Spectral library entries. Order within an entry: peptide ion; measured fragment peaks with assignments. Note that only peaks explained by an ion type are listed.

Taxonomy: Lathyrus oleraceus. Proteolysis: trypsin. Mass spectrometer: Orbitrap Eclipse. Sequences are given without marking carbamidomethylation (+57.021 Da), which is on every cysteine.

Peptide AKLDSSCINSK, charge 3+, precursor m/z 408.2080
[
(86.096 0.23) "imm L/I",
(129.102 1.00) "y1-18",
(130.086 0.37) "y1-17",
(133.043 0.25) "imm C(cam)",
(147.113 0.48) "y1",
(183.113 0.09) "b2-17",
(200.139 0.12) "b2",
(216.135 0.07) "y2-18",
(234.145 0.32) "y2",
(331.162 0.18) "y3-17",
(348.189 0.50) "y3",
(357.215 0.07) "internal KLD",
(428.250 0.16) "b4",
(444.246 0.18) "y4-17",
(461.273 0.41) "y4",
(497.272 0.09) "b5-18",
(515.284 0.09) "b5",
(621.306 0.31) "y5"
]
Estimated confidence: high

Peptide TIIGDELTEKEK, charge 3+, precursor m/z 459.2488
[
(102.055 0.03) "imm E",
(129.102 0.22) "y1-18",
(130.086 0.05) "y1-17",
(143.118 0.08) "internal IG-28",
(147.113 0.08) "y1",
(171.113 0.04) "internal IG",
(173.056 0.04) "internal GD",
(187.144 1.00) "a2",
(197.129 0.04) "b2-18",
(215.139 0.14) "b2",
(245.077 0.03) "internal DE",
(258.145 0.05) "y2-18",
(276.156 0.03) "y2",
(286.140 0.07) "internal IGD",
(302.099 0.06) "internal GDE",
(369.177 0.02) "internal EKE-18",
(387.189 0.05) "internal EKE",
(404.251 0.09) "y3",
(415.183 0.05) "internal IGDE",
(429.731 0.05) "y7-18^2",
(438.738 0.03) "y7^2",
(488.237 0.04) "internal TEKE",
(496.251 0.05) "y8^2",
(500.273 0.02) "b5",
(524.762 0.23) "y9^2",
(533.291 0.06) "y4",
(581.303 0.21) "y10^2",
(634.340 0.24) "y5",
(747.424 0.14) "y6",
(858.455 0.02) "y7-18",
(876.469 0.09) "y7",
(991.492 0.10) "y8",
(1030.498 0.04) "y9-18",
(1048.513 0.32) "y9"
]
Estimated confidence: high

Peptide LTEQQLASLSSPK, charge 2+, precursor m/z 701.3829
[
(129.101 0.07) "y1-18",
(147.112 0.04) "y1",
(187.143 0.24) "a2",
(197.128 0.26) "b2-18",
(203.102 0.06) "internal TE-28",
(213.086 0.05) "internal TE-18",
(215.138 0.19) "b2",
(226.154 0.06) "y2-18",
(231.097 0.07) "internal TE",
(240.097 0.23) "internal EQ-18",
(244.165 0.34) "y2",
(257.124 0.09) "internal QQ",
(258.108 0.10) "internal EQ",
(326.171 0.21) "b3-18",
(331.197 0.21) "y3",
(344.181 0.04) "b3",
(359.156 0.08) "internal TEQ",
(368.156 0.19) "internal EQQ-18",
(386.168 0.04) "internal EQQ",
(418.229 0.21) "y4",
(454.229 0.05) "b4-18",
(456.762 0.04) "y9-18^2",
(472.240 0.09) "b4",
(487.215 0.06) "internal TEQQ",
(520.790 0.16) "y10-18^2",
(529.795 0.04) "y10^2",
(531.313 0.16) "y5",
(582.291 0.05) "b5-18",
(583.273 0.04) "b5-17",
(600.301 0.14) "b5",
(618.345 0.53) "y6",
(689.382 1.00) "y7",
(713.380 0.04) "b6",
(802.466 0.84) "y8",
(912.510 0.06) "y9-18",
(913.497 0.17) "y9-17",
(930.524 0.65) "y9",
(1041.556 0.20) "y10-17",
(1058.583 0.39) "y10",
(1169.621 0.05) "y11-18",
(1170.597 0.04) "y11-17",
(1187.624 0.32) "y11",
(1288.668 0.08) "y12"
]
Estimated confidence: high

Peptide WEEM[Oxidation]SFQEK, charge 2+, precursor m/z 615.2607
[
(120.081 0.12) "imm F",
(129.102 0.27) "y1-18",
(130.086 0.13) "y1-17",
(147.113 0.25) "y1",
(159.091 1.00) "imm W",
(258.108 0.07) "internal QE",
(258.145 0.16) "y2-18",
(276.156 0.17) "y2",
(288.134 0.25) "a2",
(316.129 0.28) "b2",
(386.203 0.11) "y3-18",
(387.188 0.15) "y3-17",
(404.214 0.15) "y3",
(445.172 0.07) "b3",
(551.284 0.21) "y4",
(606.748 0.13) "prec-17^2",
(620.304 0.13) "y5-18",
(638.314 0.43) "y5",
(721.353 0.27) "y6-64",
(785.350 0.25) "y6",
(850.392 0.57) "y7-64",
(896.378 0.13) "y7-18",
(914.390 0.68) "y7",
(979.434 0.41) "y8-64",
(1025.423 0.18) "y8-18",
(1043.433 0.39) "y8"
]
Estimated confidence: high

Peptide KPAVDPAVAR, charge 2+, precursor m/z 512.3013
[
(84.080 1.00) "imm K-17",
(101.107 0.05) "a1",
(141.102 0.16) "internal PA-28",
(169.097 0.20) "internal PA",
(175.119 0.13) "y1",
(208.144 0.03) "b2-18",
(209.128 0.04) "b2-17",
(226.155 0.14) "b2",
(246.157 0.02) "y2",
(257.160 0.02) "y5^2",
(268.165 0.12) "internal PAV",
(279.181 0.09) "b3-18",
(280.164 0.03) "b3-17",
(297.195 0.03) "b3",
(368.265 0.02) "a4",
(383.193 0.22) "internal PAVD",
(396.261 0.07) "b4",
(448.254 0.66) "y9^2",
(493.278 0.06) "b5-18",
(494.264 0.04) "b5-17",
(496.287 0.03) "y5-17",
(503.296 0.40) "prec-18^2",
(503.788 0.26) "prec-17^2",
(628.342 0.29) "y6",
(727.410 0.37) "y7",
(798.448 0.52) "y8",
(895.500 0.85) "y9"
]
Estimated confidence: high